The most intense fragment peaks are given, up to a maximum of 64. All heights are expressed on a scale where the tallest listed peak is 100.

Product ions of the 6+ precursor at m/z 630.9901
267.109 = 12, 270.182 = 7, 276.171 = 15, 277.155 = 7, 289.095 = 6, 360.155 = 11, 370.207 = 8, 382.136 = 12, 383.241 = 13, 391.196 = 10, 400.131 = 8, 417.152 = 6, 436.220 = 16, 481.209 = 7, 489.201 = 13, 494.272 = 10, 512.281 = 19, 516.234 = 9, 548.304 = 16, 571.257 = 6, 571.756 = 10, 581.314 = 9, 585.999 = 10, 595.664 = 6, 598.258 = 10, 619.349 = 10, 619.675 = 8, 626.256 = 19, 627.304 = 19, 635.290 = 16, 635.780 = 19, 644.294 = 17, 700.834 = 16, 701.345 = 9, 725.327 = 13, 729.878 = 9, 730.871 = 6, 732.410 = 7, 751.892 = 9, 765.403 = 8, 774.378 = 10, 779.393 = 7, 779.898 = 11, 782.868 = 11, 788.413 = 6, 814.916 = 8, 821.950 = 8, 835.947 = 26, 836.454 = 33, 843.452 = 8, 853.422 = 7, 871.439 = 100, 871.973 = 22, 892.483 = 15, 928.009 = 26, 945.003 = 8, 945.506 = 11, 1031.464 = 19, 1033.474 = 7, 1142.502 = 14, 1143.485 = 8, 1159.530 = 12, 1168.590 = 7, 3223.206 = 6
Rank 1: FKDLGEEHFK(cm)GLVLIAFSQYLQQC(cam)PFDEHVK
Certainty: 0.35
Alternatives: something else 0.65
Annotation: 871.44 is y7+; 836.45 is b14++; 626.26 is int. PFDEH; 627.30 is y5+; 512.28 is y4+; 1031.46 is y8+; 635.78 is y10-NH3++; 644.29 is y10++; 436.22 is y7++; 700.83 is y11++; 635.29 is y10-H2O++; 276.17 is b2+; 1142.50 is y9-NH3+; 725.33 is int. PFDEHV; 383.24 is y3+; 489.20 is int. PFDE; 1159.53 is y9+; 382.14 is int. DEH; 267.11 is int. EH; 360.16 is int. PFD; 779.90 is b13++; 494.27 is y4-H2O+; 391.20 is b3+; 571.76 is y9-NH3++; 774.38 is y6+; 516.23 is y8++; 370.21 is int. LQQ; 270.18 is int. GLV; 853.42 is y7-H2O+; 277.16 is int. YL; 571.26 is y9-H2O++; 595.66 is b15+++; 289.10 is int. QC(cam); 417.15 is int. QQC(cam)

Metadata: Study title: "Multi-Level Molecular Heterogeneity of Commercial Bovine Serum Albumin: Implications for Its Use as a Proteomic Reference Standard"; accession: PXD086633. Material from Bos taurus was analysed. Proteins were digested with trypsin. Mass spectrometer Q Exactive, fragmentation HCD.